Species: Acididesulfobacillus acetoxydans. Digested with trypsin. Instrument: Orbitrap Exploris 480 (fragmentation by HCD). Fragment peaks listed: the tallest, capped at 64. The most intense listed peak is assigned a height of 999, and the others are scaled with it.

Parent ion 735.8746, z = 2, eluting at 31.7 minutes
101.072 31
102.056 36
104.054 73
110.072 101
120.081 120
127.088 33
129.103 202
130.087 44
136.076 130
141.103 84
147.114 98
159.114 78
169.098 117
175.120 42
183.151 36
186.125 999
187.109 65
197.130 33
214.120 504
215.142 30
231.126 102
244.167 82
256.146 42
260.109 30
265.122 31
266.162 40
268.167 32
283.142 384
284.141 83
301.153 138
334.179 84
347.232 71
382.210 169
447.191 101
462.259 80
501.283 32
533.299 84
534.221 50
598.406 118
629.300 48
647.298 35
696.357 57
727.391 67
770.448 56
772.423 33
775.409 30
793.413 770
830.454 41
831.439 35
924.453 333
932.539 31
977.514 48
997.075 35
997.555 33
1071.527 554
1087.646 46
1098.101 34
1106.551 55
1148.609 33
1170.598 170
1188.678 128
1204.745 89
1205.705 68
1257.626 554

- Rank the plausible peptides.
  NVSVFMPYADSLK [0.99]

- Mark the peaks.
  {"104.05": "imm. M", "120.08": "imm. F", "129.10": "y1-H2O+", "130.09": "y1-NH3+", "136.08": "imm. Y", "147.11": "y1+", "159.11": "int(VS-CO)", "169.10": "int(VS-H2O)", "186.13": "a2+", "187.11": "int(VS)", "214.12": "b2+", "283.14": "b3-H2O+", "301.15": "b3+", "334.18": "int(SVF)", "347.23": "y3+", "382.21": "b4-H2O+", "447.19": "int(PYAD)", "462.26": "y4+", "533.30": "y5+", "534.22": "int(PYADS)", "696.36": "y6+", "775.41": "y7-H2O+", "793.41": "y7+", "924.45": "y8+", "1071.53": "y9+", "1170.60": "y10+", "1257.63": "y11+"}